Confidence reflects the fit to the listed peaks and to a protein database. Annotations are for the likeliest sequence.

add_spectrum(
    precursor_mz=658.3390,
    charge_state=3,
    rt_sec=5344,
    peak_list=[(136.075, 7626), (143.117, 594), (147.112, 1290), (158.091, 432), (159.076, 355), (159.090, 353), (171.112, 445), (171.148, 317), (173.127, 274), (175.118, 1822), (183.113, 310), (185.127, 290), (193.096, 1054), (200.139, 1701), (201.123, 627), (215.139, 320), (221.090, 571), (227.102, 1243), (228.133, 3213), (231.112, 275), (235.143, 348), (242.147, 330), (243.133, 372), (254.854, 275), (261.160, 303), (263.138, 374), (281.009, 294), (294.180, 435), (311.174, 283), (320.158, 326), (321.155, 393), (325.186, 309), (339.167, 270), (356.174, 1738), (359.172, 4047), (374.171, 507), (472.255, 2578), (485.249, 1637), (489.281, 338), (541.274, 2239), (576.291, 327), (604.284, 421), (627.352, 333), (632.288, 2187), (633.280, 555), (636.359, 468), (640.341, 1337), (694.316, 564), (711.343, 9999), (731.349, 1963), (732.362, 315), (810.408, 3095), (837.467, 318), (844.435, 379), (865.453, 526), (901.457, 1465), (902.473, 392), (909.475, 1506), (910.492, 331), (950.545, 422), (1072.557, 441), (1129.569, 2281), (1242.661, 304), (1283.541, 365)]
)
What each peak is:
mz,ion
175.12,y1 +R
485.25,y3 +FY
243.13,y3^2
711.34,y5 +PE
356.17,y5^2
810.41,y6 +V
909.48,y7 +V
1072.56,y8 +Y
1129.57,y9 +G
1242.66,y10 +I
228.13,b2 +[Carbamidomethyl]-VA
359.17,b3 +M
472.26,b4 +L
632.29,b5 +C[Carbamidomethyl]
731.35,b6 +V
844.44,b7 +I
901.46,b8 +G
158.09,y1-NH3
321.16,y2-NH3
694.32,y5-NH3
200.14,a2
143.12,IG-CO internal
171.11,IG internal
193.10,GY-CO internal
221.09,GY internal
227.10,PE internal
235.14,YV-CO internal
263.14,YV internal
320.16,GYV internal
374.17,PEF internal
136.08,Y immonium
Candidate: [Carbamidomethyl]-VAMLC[Carbamidomethyl]VIGYVVPEFYR
Assignment confidence: moderate, 75%
Next best: none found
Measured neutral mass: 1971.995 Da

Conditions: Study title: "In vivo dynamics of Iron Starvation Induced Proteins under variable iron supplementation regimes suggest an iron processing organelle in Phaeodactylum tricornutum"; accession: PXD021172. The sample was sourced from Phaeodactylum tricornutum. The digesting enzyme was trypsin. The instrument was Q Exactive Plus.